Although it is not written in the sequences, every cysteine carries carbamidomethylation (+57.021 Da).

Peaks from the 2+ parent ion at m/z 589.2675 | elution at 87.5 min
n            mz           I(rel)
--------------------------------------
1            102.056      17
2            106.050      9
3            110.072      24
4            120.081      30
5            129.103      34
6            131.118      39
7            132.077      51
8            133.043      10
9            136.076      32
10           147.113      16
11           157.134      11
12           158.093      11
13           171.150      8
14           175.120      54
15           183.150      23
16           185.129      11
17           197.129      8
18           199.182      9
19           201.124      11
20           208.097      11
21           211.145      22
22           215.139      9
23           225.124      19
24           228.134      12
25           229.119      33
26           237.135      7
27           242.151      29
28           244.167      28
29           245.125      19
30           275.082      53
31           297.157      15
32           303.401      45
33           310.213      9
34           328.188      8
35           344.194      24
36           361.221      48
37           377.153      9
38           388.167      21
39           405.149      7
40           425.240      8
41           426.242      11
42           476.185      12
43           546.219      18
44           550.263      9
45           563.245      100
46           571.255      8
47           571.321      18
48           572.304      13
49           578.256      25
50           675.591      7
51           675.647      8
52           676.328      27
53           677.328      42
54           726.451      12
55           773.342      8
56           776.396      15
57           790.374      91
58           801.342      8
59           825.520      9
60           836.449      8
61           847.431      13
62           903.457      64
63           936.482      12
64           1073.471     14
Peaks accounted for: 175.120 -> y1 +R, 563.245 -> y4 +PCM, 676.328 -> y5 +I, 790.374 -> y6 +N, 903.457 -> y7 +I, 275.082 -> b2 +NC, 388.167 -> b3 +I, 158.093 -> y1-NH3, 546.219 -> y4-NH3, 773.342 -> y6-NH3, 133.043 -> imm. C(cam)
Possible identities:
- NCINIPCMR - 0.99
PTMs: only the fixed ones; Formula: C46H80N16O14S3; Theoretical neutral mass: 1176.5202 Da; Matched intensity: 33%; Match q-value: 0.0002; Protein match: Sideroflexin-1-3 (Sfxn1-3, Q9VN13); Residues whose order the peaks leave open: N1-C2, P6-M8

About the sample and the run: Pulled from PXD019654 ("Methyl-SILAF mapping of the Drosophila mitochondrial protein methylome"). Material from Drosophila melanogaster was analysed. Protease: trypsin. The experiment used HCD for fragmentation.